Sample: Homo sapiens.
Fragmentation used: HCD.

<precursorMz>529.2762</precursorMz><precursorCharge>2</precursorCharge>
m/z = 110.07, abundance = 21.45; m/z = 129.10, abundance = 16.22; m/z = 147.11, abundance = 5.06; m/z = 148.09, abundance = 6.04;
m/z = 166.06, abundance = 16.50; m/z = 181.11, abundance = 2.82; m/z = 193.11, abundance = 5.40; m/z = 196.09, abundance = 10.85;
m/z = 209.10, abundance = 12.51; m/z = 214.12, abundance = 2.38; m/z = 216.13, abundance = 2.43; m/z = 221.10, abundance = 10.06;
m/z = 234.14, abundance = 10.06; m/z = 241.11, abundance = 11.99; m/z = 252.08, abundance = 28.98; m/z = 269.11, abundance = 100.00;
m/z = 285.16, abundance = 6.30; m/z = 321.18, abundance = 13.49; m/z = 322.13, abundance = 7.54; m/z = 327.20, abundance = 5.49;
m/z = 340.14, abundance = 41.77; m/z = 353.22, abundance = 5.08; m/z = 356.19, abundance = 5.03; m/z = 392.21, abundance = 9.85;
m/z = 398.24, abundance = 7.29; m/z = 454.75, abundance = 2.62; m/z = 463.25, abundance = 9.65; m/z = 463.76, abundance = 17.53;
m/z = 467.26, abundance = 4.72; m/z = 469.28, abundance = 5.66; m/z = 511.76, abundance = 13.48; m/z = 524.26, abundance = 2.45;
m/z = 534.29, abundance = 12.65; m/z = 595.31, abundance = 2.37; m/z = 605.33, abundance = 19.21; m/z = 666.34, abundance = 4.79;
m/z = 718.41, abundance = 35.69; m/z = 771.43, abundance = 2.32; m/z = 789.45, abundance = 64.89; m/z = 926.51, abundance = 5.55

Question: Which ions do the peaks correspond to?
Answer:
b2 269.11
y9 789.45
b3 340.14
y8 718.41
Imm-H 110.07
y7 605.33
y10++ 463.76
y1-H2O 129.10
y3 321.18
y6 534.29
int HA 209.10
a2 241.11
y2 234.14
y4 392.21
y5 463.25
b3-H2O 322.13
int AAAA 285.16
y10 926.51
int ALAA 327.20
y1 147.11
b7 666.34
int HA-CO 181.11
y10-H2O++ 454.75
b5 524.26
y2-H2O 216.13
int AAA 214.12
b6 595.31
y9-H2O 771.43

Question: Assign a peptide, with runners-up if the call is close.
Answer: MHALAAAASSK (0.99)

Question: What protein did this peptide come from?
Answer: Guanidinoacetate N-methyltransferase (GAMT, Q14353), residues 50 to 60.